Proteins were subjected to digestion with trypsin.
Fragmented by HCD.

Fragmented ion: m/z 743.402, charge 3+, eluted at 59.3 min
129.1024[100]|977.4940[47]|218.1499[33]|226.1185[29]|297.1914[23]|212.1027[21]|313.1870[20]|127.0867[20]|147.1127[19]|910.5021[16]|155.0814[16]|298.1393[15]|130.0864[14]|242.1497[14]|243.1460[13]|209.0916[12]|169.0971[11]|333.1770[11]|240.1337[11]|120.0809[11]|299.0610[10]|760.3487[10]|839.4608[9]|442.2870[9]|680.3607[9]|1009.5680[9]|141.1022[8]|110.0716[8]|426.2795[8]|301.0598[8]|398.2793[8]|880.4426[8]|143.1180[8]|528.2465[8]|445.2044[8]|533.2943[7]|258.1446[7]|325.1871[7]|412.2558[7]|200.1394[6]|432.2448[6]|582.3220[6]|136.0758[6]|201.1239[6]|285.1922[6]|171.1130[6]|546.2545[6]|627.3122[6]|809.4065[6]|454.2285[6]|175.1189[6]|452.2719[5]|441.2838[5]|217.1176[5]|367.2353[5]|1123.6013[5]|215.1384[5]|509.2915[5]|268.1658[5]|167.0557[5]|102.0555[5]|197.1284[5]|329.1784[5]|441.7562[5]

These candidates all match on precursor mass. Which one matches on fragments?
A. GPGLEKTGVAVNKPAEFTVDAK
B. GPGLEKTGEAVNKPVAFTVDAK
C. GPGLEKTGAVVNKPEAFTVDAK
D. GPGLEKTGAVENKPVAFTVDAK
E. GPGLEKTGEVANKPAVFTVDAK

GPGLEKTGVAVNKPAEFTVDAK (A).

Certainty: high
Fragment annotation: 147.11: y1+, 218.15: y2+, 333.18: y3+, 432.24: y4+, 533.29: y5+, 680.36: y6+, 809.41: y7+, 880.44: y8+, 977.49: y9+, 155.08: b2+, 212.10: b3+, 325.19: b4+, 454.23: b5+, 582.32: b6+, 839.46: b9+, 910.50: b10+, 1009.57: b11+, 1123.60: b12+, 129.10: y1-H2O+, 130.09: y1-NH3+, 200.14: y2-H2O+, 201.12: y2-NH3+, 258.14: y5-H2O++, 127.09: a2+, 297.19: a4+, 268.17: internal-PGL, 298.14: internal-PAE, 445.20: internal-PAEF, 546.25: internal-PAEFT, 102.06: imm(E), 120.08: imm(F)